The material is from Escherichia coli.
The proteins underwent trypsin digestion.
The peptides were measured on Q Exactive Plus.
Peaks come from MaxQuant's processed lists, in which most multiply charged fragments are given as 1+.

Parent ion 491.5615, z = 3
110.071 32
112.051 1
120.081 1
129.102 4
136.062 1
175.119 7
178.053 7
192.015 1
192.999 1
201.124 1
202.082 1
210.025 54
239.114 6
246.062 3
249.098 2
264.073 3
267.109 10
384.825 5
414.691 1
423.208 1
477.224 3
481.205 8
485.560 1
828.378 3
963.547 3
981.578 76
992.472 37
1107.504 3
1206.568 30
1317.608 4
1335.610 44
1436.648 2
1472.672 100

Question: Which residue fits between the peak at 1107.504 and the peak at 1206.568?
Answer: It works out to 99.064, which fits valine (V) (residue mass 99.068).

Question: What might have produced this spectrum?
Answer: HEVDFPRDNGMR
Reliability: confident, 99%

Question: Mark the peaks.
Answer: 1472.672 -> precursor, 1335.610 -> y11, 992.472 -> y8, 110.071 -> Imm-H, 1206.568 -> y10, 267.109 -> b2, 481.205 -> b4, 175.119 -> y1, 239.114 -> y4^2+, 1317.608 -> y11-H2O, 477.224 -> y4, 1107.504 -> y9, 828.378 -> y7-NH3, 249.098 -> b2-H2O, 423.208 -> y7^2+, 414.691 -> y7-NH3^2+, 120.081 -> Imm-F, 485.560 -> precursor-H2O^3+

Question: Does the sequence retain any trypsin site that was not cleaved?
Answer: Yes, 1: after R7.